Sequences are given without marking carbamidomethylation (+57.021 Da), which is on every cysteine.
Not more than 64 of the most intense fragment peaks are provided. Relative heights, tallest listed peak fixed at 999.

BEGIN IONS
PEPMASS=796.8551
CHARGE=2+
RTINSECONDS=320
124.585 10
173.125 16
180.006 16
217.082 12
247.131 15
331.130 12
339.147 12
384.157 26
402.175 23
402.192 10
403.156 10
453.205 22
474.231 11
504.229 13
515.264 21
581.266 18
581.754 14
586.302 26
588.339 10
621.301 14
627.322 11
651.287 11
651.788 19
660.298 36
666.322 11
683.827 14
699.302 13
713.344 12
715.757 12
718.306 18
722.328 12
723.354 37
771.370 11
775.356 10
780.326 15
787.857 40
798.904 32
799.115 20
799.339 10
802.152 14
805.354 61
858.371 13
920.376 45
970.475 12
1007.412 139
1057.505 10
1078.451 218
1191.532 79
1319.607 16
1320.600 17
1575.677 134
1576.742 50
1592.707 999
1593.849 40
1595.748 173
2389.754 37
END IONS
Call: CLQIASDSHQYDR
Estimated confidence: 0.99
Runners-up: nothing close
Mods: only the fixed ones
Calculated mass: 1591.7049 Da
Mass error: -5.8 ppm
Bonds covered: 8 of 12
Protein match: Protein-L-isoaspartate O-methyltransferase domain-containing protein 1 (Pcmtd1, P59913)
Position in protein: 150-162
Organism: Mus musculus
Order taken from the database: C1-L2, S8-H9, Y11-R13
Fragment ions:
402.175: b3
453.205: y3
515.264: b4
581.266: y4
586.302: b5
651.287: y11-H2O 2+
651.788: y11-NH3 2+
660.298: y11 2+
787.857: prec-H2O 2+
805.354: y6
858.371: b8-NH3
920.376: y7
1007.412: y8
1078.451: y9
1191.532: y10
1319.607: y11
1320.600: y11 M+1
1592.707: prec

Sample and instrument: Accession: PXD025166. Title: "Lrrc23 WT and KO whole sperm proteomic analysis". The biological source of the sample is Mus musculus. Proteolysis was carried out with trypsin. MS used: timsTOF Pro.